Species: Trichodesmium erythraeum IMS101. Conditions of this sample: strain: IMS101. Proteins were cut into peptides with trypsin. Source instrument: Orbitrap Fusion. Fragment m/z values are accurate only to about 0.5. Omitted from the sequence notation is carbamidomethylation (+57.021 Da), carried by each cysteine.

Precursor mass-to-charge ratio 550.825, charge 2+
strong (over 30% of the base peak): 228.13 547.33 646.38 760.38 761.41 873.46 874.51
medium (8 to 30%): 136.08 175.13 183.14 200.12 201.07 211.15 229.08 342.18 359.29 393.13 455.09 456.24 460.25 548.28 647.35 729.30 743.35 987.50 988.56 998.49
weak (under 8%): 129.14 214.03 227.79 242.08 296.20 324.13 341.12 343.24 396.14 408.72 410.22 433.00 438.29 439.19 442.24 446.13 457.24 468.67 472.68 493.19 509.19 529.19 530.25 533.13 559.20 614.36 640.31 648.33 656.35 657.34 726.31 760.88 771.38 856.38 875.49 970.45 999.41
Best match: LNLNVSTALR (confidence 99%)
Monoisotopic mass: 1099.6350 Da; Bonds covered: 8 of 9; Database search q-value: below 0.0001; Protein match: AMP-dependent synthetase and ligase (Tery_3820, Q10Y10); Residues: 95-104; Residues the ladder does not order: A8-L9
Assignments: 175.13 y1 | 200.12 a2 | 211.15 b2-NH3 | 228.13 b2 | 324.13 b3-NH3 | 342.18 y3-NH3 | 359.29 y3 | 438.29 b4-NH3 | 442.24 y4-H2O | 460.25 y4 | 530.25 y5-NH3 | 547.33 y5 | 548.28 y5 13C | 646.38 y6 | 647.35 y6 13C | 743.35 y7-NH3 | 760.38 y7 | 856.38 y8-NH3 | 873.46 y8 | 874.51 y8 13C | 970.45 y9-NH3 | 987.50 y9 | 988.56 y9 13C